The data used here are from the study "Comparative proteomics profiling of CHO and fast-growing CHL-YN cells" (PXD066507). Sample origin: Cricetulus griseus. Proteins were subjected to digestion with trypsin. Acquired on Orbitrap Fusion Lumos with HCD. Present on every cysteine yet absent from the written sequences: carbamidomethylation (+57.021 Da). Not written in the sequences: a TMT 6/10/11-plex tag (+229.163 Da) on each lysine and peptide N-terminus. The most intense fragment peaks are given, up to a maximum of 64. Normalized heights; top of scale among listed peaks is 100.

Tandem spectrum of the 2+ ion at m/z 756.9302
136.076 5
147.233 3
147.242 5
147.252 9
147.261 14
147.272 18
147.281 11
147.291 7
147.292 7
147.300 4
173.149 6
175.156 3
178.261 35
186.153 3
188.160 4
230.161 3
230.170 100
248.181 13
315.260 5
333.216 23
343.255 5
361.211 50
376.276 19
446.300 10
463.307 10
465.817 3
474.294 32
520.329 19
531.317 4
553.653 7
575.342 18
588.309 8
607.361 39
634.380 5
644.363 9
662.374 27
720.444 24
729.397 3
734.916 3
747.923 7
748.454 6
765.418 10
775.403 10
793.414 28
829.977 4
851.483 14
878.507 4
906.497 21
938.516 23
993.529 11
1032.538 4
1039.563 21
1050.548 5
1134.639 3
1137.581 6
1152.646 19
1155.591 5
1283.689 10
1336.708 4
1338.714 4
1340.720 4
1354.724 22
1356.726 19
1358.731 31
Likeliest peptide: MLTSMLSGSK
Assignment confidence: firm
Other candidates: none in contention
PTMs: only the fixed ones | Elemental formula: C59[13C]8H119N13[15N]2O19S2 | Matched intensity: 66% | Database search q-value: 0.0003 | Precursor neutral mass: 1511.846 Da | Order taken from the database: none
Annotated peaks: {"230.170": "whole tag", "333.216": "a1+", "361.211": "b1+", "376.276": "y1+", "446.300": "a2+", "463.307": "y2+", "474.294": "b2+", "520.329": "y3+", "575.342": "b3+", "607.361": "y4+", "634.380": "a4+", "644.363": "b4-H2O+", "662.374": "b4+", "720.444": "y5+", "747.923": "precursor-H2O++", "765.418": "a5+", "775.403": "b5-H2O+", "793.414": "b5+", "851.483": "y6+", "878.507": "a6+", "906.497": "b6+", "938.516": "y7+", "993.529": "b7+", "1032.538": "b8-H2O+", "1039.563": "y8+", "1050.548": "b8+", "1134.639": "y9-H2O+", "1137.581": "b9+", "1152.646": "y9+"}